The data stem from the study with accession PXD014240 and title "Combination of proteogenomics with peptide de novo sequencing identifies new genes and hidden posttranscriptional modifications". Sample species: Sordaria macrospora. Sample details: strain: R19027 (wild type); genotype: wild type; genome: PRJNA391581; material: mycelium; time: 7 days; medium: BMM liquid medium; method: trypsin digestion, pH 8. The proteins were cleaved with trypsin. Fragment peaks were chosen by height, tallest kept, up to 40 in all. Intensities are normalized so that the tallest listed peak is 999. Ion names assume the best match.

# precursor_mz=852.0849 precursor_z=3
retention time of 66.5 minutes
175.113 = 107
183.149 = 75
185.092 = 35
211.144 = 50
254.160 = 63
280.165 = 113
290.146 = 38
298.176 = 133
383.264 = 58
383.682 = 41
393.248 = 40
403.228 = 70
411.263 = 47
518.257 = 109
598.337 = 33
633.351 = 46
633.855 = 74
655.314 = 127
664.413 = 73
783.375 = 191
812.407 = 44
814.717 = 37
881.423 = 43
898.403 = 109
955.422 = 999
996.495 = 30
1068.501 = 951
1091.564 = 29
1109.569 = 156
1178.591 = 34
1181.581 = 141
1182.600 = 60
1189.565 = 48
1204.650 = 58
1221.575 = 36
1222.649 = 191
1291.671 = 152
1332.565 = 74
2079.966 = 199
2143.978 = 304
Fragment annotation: y2 (290.146); y3 (403.228); y4 (518.257); y5 (655.314); y6 (783.375); y7 (898.403); y8 (955.422); y9 (1068.501); y10 (1181.581); y11 (1332.565); y18 (2143.978); b2 (211.144); b3 (298.176); b4 (411.263); b6 (664.413); b10 (1109.569); b11 (1222.649); y6-NH3^2 (383.682); b3-H2O (280.165); b4-H2O (393.248); b10-H2O (1091.564); b11-H2O (1204.650); a2 (183.149); a4 (383.264); internal-PS (185.092); internal-PR (254.160)
Putative peptide: LPSIPRPNM(ox)SIC(triox)ILGDQHDIDR (highly likely)
Mods: oxidation on M9 and trioxidation on C12 | Calculated monoisotopic mass: 2553.2316 Da | Mass error: +0.5 ppm | Bonds covered: 15 of 21 | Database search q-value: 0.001 | Measured neutral mass: 2553.233 Da